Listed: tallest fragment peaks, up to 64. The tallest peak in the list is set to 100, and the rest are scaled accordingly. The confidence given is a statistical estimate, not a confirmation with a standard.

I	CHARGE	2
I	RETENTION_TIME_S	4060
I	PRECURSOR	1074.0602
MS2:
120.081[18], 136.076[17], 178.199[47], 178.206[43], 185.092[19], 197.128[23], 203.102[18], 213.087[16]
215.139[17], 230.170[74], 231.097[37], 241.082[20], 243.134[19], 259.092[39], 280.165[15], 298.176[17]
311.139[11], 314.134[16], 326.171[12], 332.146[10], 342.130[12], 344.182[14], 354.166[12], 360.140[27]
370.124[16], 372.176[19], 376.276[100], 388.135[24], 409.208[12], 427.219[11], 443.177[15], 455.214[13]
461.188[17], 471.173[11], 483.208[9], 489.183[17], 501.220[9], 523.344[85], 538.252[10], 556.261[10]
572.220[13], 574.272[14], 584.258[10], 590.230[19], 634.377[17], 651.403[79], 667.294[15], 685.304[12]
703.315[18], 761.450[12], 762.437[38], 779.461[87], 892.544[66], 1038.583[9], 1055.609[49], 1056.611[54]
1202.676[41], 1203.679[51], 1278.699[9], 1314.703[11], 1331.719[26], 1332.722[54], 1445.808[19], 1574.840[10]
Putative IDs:
#1 ITTEEEIEFYIQQFK[TMT6plex] (confidence 0.99)
Modified residues: a TMT 6/10/11-plex tag on K15
Mass error: +1.0 ppm
Bonds covered: 11 of 14
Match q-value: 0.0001
Protein's organism: Mus musculus
Measured neutral mass: 2146.106 Da
Order not shown by the fragments: I1-T2, T3-E5
Peak identities: 120.081 = imm F; 136.076 = imm Y; 185.092 = int TT-H2O; 197.128 = b2-H2O; 203.102 = int TT; 213.087 = int TE-H2O; 215.139 = b2; 230.170 = tag ion; 231.097 = int TE; 241.082 = int EE-H2O; 243.134 = int EI; 259.092 = int EE; 298.176 = b3-H2O; 311.139 = int FY; 314.134 = int TTE-H2O; 332.146 = int TTE; 342.130 = int TEE-H2O; 354.166 = int EEI-H2O; 360.140 = int TEE; 370.124 = int EEE-H2O; 372.176 = int EEI; 376.276 = y1; 388.135 = int EEE; 427.219 = b4-H2O; 461.188 = int TTEE; 489.183 = int TEEE; 501.220 = int EEEI; 523.344 = y2; 556.261 = b5-H2O; 574.272 = b5; 634.377 = y3-NH3; 651.403 = y3; 685.304 = b6-H2O; 703.315 = b6; 761.450 = y4-H2O; 762.437 = y4-NH3; 779.461 = y4; 892.544 = y5; 1038.583 = y6-NH3; 1055.609 = y6; 1056.611 = y6 M+1; 1202.676 = y7; 1203.679 = y7 M+1; 1314.703 = y8-NH3; 1331.719 = y8

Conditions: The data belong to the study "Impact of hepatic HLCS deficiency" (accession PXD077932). Species: Mus musculus. Sample details: run type: fraction series; material: liver; genotype: Hlcs floxed; time: 24 h fasted; tmt mix: eGFP-injected control and iCre-injected Hlcs liver knockout; fraction: 1. Protease for the digest: trypsin. Spectra were recorded on Orbitrap Fusion Lumos using HCD fragmentation.